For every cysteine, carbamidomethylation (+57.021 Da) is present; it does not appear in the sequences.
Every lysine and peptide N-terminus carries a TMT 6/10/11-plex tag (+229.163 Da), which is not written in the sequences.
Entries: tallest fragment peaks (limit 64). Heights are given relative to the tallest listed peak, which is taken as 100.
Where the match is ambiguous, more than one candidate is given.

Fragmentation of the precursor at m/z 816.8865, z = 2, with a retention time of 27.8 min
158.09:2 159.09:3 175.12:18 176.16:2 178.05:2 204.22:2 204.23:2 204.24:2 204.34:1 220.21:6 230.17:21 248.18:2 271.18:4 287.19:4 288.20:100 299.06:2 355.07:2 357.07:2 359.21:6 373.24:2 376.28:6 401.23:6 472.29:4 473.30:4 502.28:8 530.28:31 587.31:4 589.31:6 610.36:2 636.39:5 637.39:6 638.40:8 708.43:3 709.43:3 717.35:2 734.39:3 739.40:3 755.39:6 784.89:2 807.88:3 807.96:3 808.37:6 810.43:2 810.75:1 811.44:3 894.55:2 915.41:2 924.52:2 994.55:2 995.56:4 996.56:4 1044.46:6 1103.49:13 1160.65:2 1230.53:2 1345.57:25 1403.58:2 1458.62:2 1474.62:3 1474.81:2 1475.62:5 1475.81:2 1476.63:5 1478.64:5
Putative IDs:
1) GNEPGACEWDLR (prob. 0.99)
Calculated monoisotopic mass: 1631.7565 Da; Precursor mass error: +1.2 ppm; Bonds covered: 7 of 11; Species: Oceanidesulfovibrio marinus; Order taken from the database: P4-A6, C7-E8, W9-D10
Matched peaks: 158.09 -> y1-NH3, 159.09 -> imm. W, 175.12 -> y1, 230.17 -> intact tag, 271.18 -> y2-NH3, 287.19 -> b1, 288.20 -> y2, 373.24 -> a2, 401.23 -> b2, 502.28 -> a3, 530.28 -> b3, 589.31 -> y4, 755.39 -> b6, 807.88 -> parent-H2O++, 808.37 -> parent-NH3++, 1044.46 -> b8, 1103.49 -> y9, 1345.57 -> b10

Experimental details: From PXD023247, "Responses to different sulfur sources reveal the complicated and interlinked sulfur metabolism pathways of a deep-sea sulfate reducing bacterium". The sample analysed here came from Oceanidesulfovibrio marinus. The protease here was trypsin. The mass spectrometer used was Q Exactive Plus, with HCD as the fragmentation method.